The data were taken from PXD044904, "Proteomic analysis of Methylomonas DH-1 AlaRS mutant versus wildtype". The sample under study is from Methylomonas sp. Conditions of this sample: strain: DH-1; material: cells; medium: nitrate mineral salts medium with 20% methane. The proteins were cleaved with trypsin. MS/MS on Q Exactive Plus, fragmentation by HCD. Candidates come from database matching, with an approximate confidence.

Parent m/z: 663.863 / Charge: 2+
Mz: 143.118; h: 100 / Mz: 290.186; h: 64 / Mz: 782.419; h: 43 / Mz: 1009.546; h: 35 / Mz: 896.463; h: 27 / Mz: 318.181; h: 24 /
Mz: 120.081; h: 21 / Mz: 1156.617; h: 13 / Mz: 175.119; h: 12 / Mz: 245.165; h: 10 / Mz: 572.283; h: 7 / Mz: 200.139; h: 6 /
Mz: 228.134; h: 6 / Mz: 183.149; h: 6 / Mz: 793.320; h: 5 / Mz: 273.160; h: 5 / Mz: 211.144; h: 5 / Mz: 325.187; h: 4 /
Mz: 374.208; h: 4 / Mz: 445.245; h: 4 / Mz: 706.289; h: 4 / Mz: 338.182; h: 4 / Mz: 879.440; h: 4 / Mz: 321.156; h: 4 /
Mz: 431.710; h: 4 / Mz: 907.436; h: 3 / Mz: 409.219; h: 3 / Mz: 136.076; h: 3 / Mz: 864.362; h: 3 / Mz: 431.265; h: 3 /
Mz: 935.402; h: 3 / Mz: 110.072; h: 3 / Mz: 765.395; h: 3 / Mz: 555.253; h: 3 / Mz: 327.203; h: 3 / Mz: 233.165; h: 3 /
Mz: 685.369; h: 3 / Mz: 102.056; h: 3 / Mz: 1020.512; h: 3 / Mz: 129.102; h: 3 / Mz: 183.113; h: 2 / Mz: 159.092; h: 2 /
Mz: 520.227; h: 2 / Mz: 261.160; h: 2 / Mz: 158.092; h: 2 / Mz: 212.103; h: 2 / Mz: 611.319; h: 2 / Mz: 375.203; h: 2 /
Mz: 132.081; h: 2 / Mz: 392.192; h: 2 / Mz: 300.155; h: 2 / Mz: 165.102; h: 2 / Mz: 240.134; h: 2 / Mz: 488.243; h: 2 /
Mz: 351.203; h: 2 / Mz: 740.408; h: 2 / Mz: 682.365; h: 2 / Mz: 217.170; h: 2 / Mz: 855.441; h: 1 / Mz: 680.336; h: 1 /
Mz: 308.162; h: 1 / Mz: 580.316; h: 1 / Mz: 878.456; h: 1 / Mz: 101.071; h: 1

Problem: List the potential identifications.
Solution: [Carbamidomethyl]-LFLNPIYAYR
P(correct): 85%

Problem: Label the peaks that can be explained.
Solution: 120.081: immonium F, 136.076: immonium Y, 143.118: a1, 158.092: y1-NH3, 175.119: y1, 183.149: int. PI-CO, 200.139: int. LN-CO, 211.144: int. PI, 212.103: int. NP, 228.134: int. LN, 233.165: int. FL-CO, 261.160: int. FL, 290.186: a2, 318.181: b2, 321.156: y2-NH3, 325.187: int. LNP, 338.182: y2, 374.208: int. PIY, 375.203: int. FLN, 392.192: y3-NH3, 409.219: y3, 431.265: b3, 445.245: int. PIYA, 555.253: y4-NH3, 572.283: y4, 685.369: y5, 765.395: y6-NH3, 782.419: y6, 879.440: y7-NH3, 896.463: y7, 1009.546: y8, 1156.617: y9

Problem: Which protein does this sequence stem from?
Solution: AAA family ATPase (A1356_03200, A0AA91D7W5, Methylomonas koyamae), residues 311 to 320 (shared; other genes: 2).